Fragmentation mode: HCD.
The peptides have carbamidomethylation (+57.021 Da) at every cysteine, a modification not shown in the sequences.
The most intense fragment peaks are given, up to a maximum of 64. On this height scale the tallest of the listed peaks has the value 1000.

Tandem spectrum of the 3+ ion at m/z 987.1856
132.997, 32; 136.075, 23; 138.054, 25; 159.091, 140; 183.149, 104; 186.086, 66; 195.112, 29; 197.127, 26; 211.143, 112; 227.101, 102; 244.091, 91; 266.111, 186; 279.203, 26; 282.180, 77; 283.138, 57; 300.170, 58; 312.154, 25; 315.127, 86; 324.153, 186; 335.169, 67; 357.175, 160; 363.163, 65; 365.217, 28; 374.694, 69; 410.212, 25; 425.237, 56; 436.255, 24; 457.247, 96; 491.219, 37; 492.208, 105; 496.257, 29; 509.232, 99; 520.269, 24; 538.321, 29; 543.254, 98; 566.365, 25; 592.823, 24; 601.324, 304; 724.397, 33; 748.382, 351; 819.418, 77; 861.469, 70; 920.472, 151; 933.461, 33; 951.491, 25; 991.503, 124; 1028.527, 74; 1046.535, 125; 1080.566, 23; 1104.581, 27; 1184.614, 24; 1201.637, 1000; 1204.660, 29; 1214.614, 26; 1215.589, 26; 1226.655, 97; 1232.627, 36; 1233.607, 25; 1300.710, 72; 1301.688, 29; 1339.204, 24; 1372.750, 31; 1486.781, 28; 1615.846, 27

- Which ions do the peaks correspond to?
  457.247 y4+ | 748.382 y7+ +PGH | 374.694 y7++ | 819.418 y8+ +A | 410.212 y8++ | 920.472 y9+ +T | 991.503 y10+ +A | 496.257 y10++ | 1104.581 y11+ +L | 1201.637 y12+ +P | 601.324 y12++ | 1300.710 y13+ +V | 1486.781 y15+ +DA | 1339.204 y25++ | 186.086 b2+ +QG | 283.138 b3+ +P | 509.232 b5+ +PE | 933.461 b9+ | 1046.535 b10+ +L | 1232.627 b11+ +W | 1184.614 y12-NH3+ | 266.111 b3-NH3+ | 363.163 b4-NH3+ | 491.219 b5-H2O+ | 492.208 b5-NH3+ | 1028.527 b10-H2O+ | 1214.614 b11-H2O+ | 1215.589 b11-NH3+ | 183.149 PL-CO internal | 195.112 PP internal | 197.127 PV internal | 211.143 PL internal | 227.101 PE internal | 244.091 QD internal | 282.180 PLA internal | 300.170 LW internal | 312.154 PVD internal | 315.127 QDA internal | 324.153 PPE internal | 357.175 LQD internal | 425.237 PVDL internal | 538.321 PVDLL internal | 543.254 WLQD internal | 724.397 PVDLLW internal | 159.091 immonium W

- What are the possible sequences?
  1. QGPPEPVDLLWLQDAVPLATAPGHGPQR, high

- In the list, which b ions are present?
  b2, b3, b5, b9, b10 and b11.

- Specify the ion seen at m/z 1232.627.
  m/z 1232.627 = b11+; the first 11 residues (QGPPEPVDLLW), charge 1+.